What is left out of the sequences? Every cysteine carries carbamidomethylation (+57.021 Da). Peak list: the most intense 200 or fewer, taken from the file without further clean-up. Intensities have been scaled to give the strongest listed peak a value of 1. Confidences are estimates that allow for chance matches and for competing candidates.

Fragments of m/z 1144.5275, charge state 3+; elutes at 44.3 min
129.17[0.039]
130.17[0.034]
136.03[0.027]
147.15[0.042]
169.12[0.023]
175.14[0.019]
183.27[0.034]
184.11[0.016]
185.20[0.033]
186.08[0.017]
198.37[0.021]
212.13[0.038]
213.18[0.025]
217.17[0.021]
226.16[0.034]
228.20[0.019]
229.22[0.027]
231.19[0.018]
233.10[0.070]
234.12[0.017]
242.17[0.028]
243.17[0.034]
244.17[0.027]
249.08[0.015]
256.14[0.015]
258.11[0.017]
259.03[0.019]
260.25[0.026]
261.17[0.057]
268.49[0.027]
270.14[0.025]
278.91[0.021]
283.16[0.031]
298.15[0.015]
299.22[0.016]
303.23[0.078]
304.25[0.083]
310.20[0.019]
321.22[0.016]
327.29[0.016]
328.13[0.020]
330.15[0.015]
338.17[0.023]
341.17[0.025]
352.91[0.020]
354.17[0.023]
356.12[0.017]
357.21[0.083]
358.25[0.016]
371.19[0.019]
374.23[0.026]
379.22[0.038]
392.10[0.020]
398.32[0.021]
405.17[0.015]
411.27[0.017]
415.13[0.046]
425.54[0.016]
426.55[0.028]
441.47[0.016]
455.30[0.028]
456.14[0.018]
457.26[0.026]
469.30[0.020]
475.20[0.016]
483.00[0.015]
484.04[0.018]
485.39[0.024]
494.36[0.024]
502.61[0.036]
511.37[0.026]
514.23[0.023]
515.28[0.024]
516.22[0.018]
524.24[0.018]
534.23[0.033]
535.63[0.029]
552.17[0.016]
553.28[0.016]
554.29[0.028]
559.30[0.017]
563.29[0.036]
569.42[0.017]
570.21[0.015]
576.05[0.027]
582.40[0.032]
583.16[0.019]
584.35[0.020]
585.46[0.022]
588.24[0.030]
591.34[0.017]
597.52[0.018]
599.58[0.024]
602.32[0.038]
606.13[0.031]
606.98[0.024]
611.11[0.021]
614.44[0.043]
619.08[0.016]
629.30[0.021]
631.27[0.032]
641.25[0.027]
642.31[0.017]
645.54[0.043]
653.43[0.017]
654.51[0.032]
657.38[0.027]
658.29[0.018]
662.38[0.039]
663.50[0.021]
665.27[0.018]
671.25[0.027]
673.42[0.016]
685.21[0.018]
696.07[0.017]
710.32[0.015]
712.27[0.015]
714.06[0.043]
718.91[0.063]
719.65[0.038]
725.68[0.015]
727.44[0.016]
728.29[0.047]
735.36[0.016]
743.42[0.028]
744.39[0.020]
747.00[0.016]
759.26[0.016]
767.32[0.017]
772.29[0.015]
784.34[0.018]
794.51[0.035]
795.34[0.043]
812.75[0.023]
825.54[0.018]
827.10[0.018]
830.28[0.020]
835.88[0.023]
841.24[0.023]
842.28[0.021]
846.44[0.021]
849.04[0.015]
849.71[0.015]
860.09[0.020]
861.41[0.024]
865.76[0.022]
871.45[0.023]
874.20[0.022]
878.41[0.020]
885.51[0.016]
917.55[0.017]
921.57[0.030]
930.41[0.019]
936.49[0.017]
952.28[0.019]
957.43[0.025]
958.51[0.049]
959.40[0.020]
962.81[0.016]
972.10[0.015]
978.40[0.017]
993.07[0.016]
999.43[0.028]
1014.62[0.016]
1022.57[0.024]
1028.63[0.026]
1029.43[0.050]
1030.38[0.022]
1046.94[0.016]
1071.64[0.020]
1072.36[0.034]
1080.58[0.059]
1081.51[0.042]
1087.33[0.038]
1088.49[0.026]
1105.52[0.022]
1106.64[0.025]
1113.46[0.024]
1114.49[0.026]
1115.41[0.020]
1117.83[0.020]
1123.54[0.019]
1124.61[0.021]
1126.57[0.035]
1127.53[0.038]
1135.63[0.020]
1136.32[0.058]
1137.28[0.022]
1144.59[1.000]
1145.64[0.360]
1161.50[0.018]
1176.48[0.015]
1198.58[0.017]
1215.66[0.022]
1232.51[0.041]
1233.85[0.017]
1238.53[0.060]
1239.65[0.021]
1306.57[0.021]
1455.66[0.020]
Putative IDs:
1. LPQQDHTTTTDSEMEEPYLQESKEEGAPLK (confident, 99%)
Modifications: none
Elemental formula: C145H227N37O57S
Precursor error: -3.4 ppm
Intensity explained: 9%
Bond coverage: 12 of 29
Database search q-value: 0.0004
Precursor neutral mass: 3430.561 Da
Fragment assignments: 136.03 -> imm. Y | 147.15 -> y1 | 242.17 -> y2-H2O | 260.25 -> y2 | 321.22 -> b3-H2O | 357.21 -> y3 | 358.25 -> y3+i | 485.39 -> y5 | 614.44 -> y6 | 743.42 -> y7 | 871.45 -> y8 | 958.51 -> y9 | 959.40 -> y9+i | 1105.52 -> b10-H2O | 1123.54 -> b10 | 1198.58 -> y11-NH3 | 1215.66 -> y11 | 1238.53 -> b11 | 1239.65 -> b11+i | 1306.57 -> y23²⁺

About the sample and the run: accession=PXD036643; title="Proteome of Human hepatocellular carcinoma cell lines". Taxonomy: Homo sapiens. Experimental condition: run type: fraction series; strain: HCCLM3; material: cultured cells; health: hepatocellular carcinoma; medium: DMEM with 10% fetal bovine serum; extract: whole-cell lysate tryptic peptides, high-pH reversed-phase fractionated; fraction: 1. Protease: trypsin. Run on Q Exactive HF, fragmented with HCD. MS2 resolution: low (0.5 m/z tolerance).